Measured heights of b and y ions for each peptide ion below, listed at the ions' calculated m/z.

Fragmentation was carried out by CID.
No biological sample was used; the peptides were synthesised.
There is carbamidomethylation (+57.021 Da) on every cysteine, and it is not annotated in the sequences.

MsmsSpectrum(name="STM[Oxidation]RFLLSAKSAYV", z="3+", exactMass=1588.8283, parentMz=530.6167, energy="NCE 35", mz=[281.150, 363.195, 376.692, 419.737, 433.234, 476.750, 492.223, 512.268, 567.314, 576.316, 638.351, 639.292, 655.350, 701.382, 725.383, 736.882, 752.376, 838.467, 865.460, 1023.529], intensity=[0.040, 0.040, 0.080, 0.110, 0.170, 0.060, 0.020, 0.130, 0.040, 0.010, 0.060, 0.030, 0.120, 0.050, 0.200, 1.000, 0.070, 0.070, 0.050, 0.050], ion=["y2", "y7(2+)", "b6(2+)", "y8(2+)", "b7(2+)", "b8(2+)", "b4", "b9(2+)", "y5", "b10(2+)", "y6", "b5", "b12(2+)", "y12(2+)", "y7", "b13(2+)", "b6", "y8", "b7", "b9"])

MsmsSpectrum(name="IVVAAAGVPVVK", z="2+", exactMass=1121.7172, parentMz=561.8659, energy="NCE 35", mz=[213.160, 246.181, 312.228, 370.737, 383.265, 442.302, 454.302, 455.790, 505.324, 525.340, 541.371, 582.361, 598.392, 669.429, 681.429, 740.466, 811.504, 877.551, 910.572, 976.619], intensity=[0.110, 0.020, 0.090, 0.010, 0.120, 0.970, 0.250, 0.220, 0.020, 0.660, 0.200, 0.180, 1.000, 0.500, 0.930, 0.320, 0.230, 0.040, 0.340, 0.130], ion=["b2", "y2", "b3", "y8(2+)", "b4", "y4", "b5", "y10(2+)", "y11(2+)", "b6", "y5", "b7", "y6", "y7", "b8", "y8", "y9", "b10", "y10", "b11"])

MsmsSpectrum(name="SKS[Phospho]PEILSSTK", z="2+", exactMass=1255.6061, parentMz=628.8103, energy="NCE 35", mz=[216.134, 248.160, 268.158, 324.700, 335.193, 383.133, 422.225, 437.748, 480.185, 535.309, 555.758, 585.294, 609.228, 648.393, 722.312, 777.435, 835.396, 874.488, 922.428, 1041.486, 1110.508], intensity=[0.320, 0.030, 0.030, 0.010, 0.070, 0.110, 0.220, 0.010, 0.360, 0.260, 0.020, 0.070, 0.050, 0.080, 0.050, 0.030, 0.070, 1.000, 0.030, 0.280, 0.010], ion=["b2", "y2", "y5(2+)", "y6(2+)", "y3", "b3", "y4", "y8(2+)", "b4", "y5", "b10(2+)", "y10(2+)", "b5", "y6", "b6", "y7", "b7", "y8", "b8", "y9", "b10"])

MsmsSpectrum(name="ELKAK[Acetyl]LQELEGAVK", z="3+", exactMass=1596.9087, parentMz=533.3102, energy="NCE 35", mz=[243.134, 246.181, 308.687, 317.218, 363.231, 371.229, 373.208, 374.240, 427.261, 437.237, 442.266, 491.782, 493.779, 503.282, 548.324, 578.832, 612.372, 612.845, 614.351, 616.366, 676.875, 678.398, 725.456, 726.409, 734.940, 745.409, 853.514, 873.468, 986.552], intensity=[0.070, 0.060, 0.070, 0.020, 0.020, 0.060, 0.040, 0.370, 0.090, 0.430, 0.020, 0.090, 0.130, 0.570, 0.020, 0.040, 0.100, 0.010, 0.040, 0.630, 0.130, 1.000, 0.050, 0.070, 0.050, 0.950, 0.020, 0.190, 0.020], ion=["b2", "y2", "y6(2+)", "y3", "b6(2+)", "b3", "y7(2+)", "y4", "b7(2+)", "y8(2+)", "b4", "b8(2+)", "y9(2+)", "y5", "b9(2+)", "y10(2+)", "b5", "b10(2+)", "y11(2+)", "y6", "b12(2+)", "y12(2+)", "b6", "b13(2+)", "y13(2+)", "y7", "b7", "y8", "y9"])

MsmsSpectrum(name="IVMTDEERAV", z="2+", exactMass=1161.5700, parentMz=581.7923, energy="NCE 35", mz=[213.160, 344.200, 345.224, 445.248, 474.267, 475.716, 487.734, 523.253, 525.250, 560.275, 603.310, 689.317, 718.337, 818.360, 819.384, 950.425, 974.461, 1045.498, 1049.493], intensity=[0.212, 0.058, 0.077, 0.077, 0.115, 0.481, 0.192, 0.923, 0.077, 0.365, 0.096, 0.038, 0.192, 0.058, 0.385, 1.000, 0.096, 0.077, 0.038], ion=["b2", "b3", "y3", "b4", "y4", "y8(2+)", "b8(2+)", "b9(2+)", "y9(2+)", "b5", "y5", "b6", "y6", "b7", "y7", "y8", "b8", "b9", "y9"])

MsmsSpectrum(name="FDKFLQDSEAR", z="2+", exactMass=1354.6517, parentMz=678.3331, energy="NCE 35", mz=[246.156, 263.103, 375.199, 391.198, 462.231, 538.266, 547.285, 577.258, 604.799, 651.350, 705.316, 779.409, 818.400, 894.436, 965.469, 981.468, 1093.564, 1110.510, 1181.547], intensity=[0.210, 0.010, 0.030, 0.140, 0.410, 0.470, 0.920, 0.360, 0.190, 0.280, 0.580, 0.110, 1.000, 0.250, 0.950, 0.020, 0.060, 0.160, 0.030], ion=["y2", "b2", "y3", "b3", "y4", "b4", "y9(2+)", "y5", "y10(2+)", "b5", "y6", "b6", "y7", "b7", "y8", "b8", "y9", "b9", "b10"])